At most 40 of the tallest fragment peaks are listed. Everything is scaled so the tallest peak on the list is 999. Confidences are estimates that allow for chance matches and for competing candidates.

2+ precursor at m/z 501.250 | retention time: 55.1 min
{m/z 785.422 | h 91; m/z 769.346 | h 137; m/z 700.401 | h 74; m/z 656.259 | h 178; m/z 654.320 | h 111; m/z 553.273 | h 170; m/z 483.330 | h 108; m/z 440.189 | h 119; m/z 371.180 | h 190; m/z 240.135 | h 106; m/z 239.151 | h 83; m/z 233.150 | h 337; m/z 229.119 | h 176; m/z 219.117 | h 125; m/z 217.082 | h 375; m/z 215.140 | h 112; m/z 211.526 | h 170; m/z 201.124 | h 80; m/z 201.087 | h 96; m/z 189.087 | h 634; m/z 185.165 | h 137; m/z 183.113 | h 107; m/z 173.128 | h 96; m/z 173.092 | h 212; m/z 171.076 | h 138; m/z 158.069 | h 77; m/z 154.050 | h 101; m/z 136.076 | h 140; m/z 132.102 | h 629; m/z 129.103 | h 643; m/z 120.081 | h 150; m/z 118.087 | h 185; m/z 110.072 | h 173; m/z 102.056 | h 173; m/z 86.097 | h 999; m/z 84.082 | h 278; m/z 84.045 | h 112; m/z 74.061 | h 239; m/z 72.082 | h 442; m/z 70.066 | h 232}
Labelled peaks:
- y1, 132.10
- y2, 233.15
- y7, 785.42
- b2, 217.08
- b6, 656.26
- b7, 769.35
- y2-18, 215.14
- a2, 189.09
- int STHN, 440.19
- immonium T, 74.06
- immonium E-18, 84.05
- immonium L/I, 86.10
- immonium E, 102.06
- immonium H, 110.07
Putative peptide: SESTHNLTL (very strong, 98%)
Mods: none; Calculated mass: 1000.4825 Da; Explained intensity: 49%; Bond coverage: 4 of 8; Species: Homo sapiens; Residues the ladder does not order: S1-E2, S3-N6

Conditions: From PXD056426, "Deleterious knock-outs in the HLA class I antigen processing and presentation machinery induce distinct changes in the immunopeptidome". This one is from Homo sapiens. Experimental condition: strain: HAP1; material: cultured cells; extract: HLA class I immunopeptides (W6/32 immunoprecipitation). The analysis was done without digesting the sample with a protease. Measured on Q Exactive HF (HCD).